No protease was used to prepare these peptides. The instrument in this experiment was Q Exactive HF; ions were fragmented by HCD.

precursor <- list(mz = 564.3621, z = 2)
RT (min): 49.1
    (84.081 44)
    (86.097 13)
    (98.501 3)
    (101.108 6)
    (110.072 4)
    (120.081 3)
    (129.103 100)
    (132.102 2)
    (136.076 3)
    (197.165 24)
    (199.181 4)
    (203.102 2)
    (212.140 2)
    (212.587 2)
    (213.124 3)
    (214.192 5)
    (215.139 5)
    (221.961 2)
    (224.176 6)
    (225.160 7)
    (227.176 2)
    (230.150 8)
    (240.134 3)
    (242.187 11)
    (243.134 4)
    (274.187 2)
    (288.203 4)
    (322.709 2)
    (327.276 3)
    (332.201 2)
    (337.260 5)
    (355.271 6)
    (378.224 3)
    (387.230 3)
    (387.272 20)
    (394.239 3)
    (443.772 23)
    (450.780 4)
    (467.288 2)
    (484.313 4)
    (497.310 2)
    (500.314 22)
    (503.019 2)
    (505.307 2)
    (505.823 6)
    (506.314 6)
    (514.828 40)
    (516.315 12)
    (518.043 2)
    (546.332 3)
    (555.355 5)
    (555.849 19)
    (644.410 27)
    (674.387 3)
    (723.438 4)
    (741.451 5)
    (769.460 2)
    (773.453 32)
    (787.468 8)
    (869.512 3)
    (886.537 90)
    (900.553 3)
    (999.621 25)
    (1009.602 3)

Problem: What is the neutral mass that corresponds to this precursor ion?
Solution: Computed: 1126.710 Da. Method: (m/z − 1.00728) × 2.

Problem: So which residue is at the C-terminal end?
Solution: V (valine).

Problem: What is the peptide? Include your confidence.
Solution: KILEKEIRV
ID confidence: 0.99
Other contenders: none in contention

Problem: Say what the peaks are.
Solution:
274.19  y_2
387.27  y_3
516.32  y_4
644.41  y_5
322.71  y_5²⁺
773.45  y_6
387.23  y_6²⁺
886.54  y_7
443.77  y_7²⁺
999.62  y_8
500.31  y_8²⁺
242.19  b_2
355.27  b_3
484.31  b_4
741.45  b_6
505.82  b_8²⁺
378.22  y_6-H2O²⁺
869.51  y_7-NH3
224.18  b_2-H2O
225.16  b_2-NH3
337.26  b_3-H2O
467.29  b_4-NH3
723.44  b_6-H2O
497.31  b_8-NH3²⁺
101.11  a_1
214.19  a_2
327.28  a_3
555.36  precursor-H2O²⁺
555.85  precursor-NH3²⁺
199.18  int IL-CO
215.14  int LE-CO
227.18  int IL
243.13  int LE
84.08  imm K-NH3
86.10  imm L/I

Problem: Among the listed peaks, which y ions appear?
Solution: y2, y3, y4, y5, y6, y7 and y8.

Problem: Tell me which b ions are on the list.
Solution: b2, b3, b4, b6 and b8.